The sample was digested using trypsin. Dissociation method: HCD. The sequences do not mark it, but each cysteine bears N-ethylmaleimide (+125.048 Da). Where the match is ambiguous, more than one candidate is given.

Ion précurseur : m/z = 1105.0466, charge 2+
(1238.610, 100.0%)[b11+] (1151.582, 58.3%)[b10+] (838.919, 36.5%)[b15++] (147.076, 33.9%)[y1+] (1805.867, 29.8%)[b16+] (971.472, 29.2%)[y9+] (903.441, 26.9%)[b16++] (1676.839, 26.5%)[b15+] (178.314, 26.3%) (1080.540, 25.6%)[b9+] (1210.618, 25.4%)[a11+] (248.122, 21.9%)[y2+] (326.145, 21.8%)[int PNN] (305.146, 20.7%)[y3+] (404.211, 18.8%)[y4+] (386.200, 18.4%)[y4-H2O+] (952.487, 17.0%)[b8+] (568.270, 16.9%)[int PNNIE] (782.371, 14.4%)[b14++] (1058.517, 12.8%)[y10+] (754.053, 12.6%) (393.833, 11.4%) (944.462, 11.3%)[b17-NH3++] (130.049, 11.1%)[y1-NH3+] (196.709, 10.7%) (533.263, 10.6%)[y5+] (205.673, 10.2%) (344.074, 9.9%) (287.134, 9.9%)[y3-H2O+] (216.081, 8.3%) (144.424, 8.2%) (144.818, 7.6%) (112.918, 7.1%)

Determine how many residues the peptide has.
Residue count: 20.

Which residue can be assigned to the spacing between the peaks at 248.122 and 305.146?
Taking the difference yields 57.024, in agreement with glycine (G), residue mass 57.021.

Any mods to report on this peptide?
No, none to report.

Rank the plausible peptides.
1. IRYVGSFEQASPNNIEVGTQ (prob. 99%)

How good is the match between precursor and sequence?
Since the calculated m/z is 1105.0478, the error works out to -1.1 ppm.

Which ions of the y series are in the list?
y1, y2, y3, y4, y5, y9 and y10.